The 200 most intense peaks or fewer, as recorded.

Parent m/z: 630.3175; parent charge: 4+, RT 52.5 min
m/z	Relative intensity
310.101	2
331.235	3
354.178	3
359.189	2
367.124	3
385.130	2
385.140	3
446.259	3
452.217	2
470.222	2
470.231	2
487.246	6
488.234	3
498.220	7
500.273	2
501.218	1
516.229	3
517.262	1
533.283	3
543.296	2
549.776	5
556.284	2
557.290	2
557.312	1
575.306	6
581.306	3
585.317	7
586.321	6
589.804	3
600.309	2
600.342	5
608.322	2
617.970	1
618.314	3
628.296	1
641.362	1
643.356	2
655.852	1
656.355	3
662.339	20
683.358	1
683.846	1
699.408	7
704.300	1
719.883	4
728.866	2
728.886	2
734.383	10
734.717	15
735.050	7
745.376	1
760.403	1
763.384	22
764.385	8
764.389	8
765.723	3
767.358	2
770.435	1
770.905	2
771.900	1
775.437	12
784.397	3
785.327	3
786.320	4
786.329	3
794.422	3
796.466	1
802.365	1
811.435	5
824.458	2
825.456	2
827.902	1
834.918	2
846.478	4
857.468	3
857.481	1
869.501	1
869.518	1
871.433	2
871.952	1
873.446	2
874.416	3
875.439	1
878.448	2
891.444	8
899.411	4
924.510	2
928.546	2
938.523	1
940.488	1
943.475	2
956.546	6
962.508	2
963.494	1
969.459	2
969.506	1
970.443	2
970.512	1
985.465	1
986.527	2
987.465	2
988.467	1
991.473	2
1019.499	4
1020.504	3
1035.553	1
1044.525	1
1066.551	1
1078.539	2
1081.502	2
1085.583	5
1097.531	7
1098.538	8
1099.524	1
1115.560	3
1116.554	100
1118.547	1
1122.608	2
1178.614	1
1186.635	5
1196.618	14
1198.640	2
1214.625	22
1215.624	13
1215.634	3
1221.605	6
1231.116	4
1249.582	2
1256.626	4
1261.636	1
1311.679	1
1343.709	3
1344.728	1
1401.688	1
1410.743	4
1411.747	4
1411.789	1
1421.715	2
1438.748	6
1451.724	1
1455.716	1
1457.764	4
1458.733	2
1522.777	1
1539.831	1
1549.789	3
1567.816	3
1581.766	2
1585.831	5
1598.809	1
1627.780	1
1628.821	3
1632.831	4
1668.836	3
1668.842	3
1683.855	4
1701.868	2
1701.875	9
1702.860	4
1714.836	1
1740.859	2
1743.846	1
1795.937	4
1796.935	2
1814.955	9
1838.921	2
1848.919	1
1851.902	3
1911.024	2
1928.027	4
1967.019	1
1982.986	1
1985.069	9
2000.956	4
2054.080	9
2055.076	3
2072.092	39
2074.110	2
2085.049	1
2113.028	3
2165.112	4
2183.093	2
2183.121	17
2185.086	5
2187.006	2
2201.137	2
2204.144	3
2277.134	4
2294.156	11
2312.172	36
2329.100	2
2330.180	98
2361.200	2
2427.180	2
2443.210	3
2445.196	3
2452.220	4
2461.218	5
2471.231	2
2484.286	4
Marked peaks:
* 331.235 = y(3) +LAK
* 446.259 = y(4) +D
* 575.306 = y(5) +E
* 662.339 = y(6) +S
* 763.384 = y(7) +T
* 891.444 = y(8) +Q
* 1019.499 = y(10) +GA
* 1116.554 = y(11) +P
* 608.322 = y(12)++ +V
* 1343.709 = y(13) +K
* 1458.733 = y(14) +D
* 1701.875 = y(16) +DK
* 1814.955 = y(17) +I
* 1928.027 = y(18) +L
* 643.356 = y(18)+++
* 1985.069 = y(19) +G
* 2072.092 = y(20) +S
* 2201.137 = y(21) +E
* 734.383 = y(21)+++
* 2330.180 = y(22) +E
* 2461.218 = y(23) +M
* 1231.116 = y(23)++
* 704.300 = b(7)
* 745.376 = y(7)-H2O
* 874.416 = y(8)-NH3
* 1098.538 = y(11)-H2O
* 1099.524 = y(11)-NH3
* 549.776 = y(11)-H2O++
* 1683.855 = y(16)-H2O
* 1911.024 = y(18)-NH3
* 2054.080 = y(20)-H2O
* 2183.121 = y(21)-H2O
* 2312.172 = y(22)-H2O
* 2443.210 = y(23)-H2O
* 1838.921 = b(18)-H2O
* 354.178 = int(PGAQ)
* 734.717 = y(21)+++ 13C
* 735.050 = y(21)+++ 13C2
* 764.385 = y(7) 13C
* 764.389 = y(7) 13C
* 1020.504 = y(10) 13C
* 2055.076 = y(20)-H2O 13C
Match: GMEESGLIDKDKVPGAQTSEDLAK
Estimated confidence: 99%
Mods: none | Formula: C105H176N28O41S | Calculated monoisotopic mass: 2517.2268 Da | Precursor mass error: +5.6 ppm | From protein: Internal (Core) protein (A0A6M4B765) | Residues: 339-362

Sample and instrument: Septimatrevirus and Pbunavirus phages were isolated and characterized for host range against carbapenem-resistant Pseudomonas aeruginosa, cytotoxicity and cocktail stability. Proteomics was used to characterize a purified phage preparation (virion proteins); a single run is deposited. Proteins were subjected to digestion with trypsin. Instrument | timsTOF HT.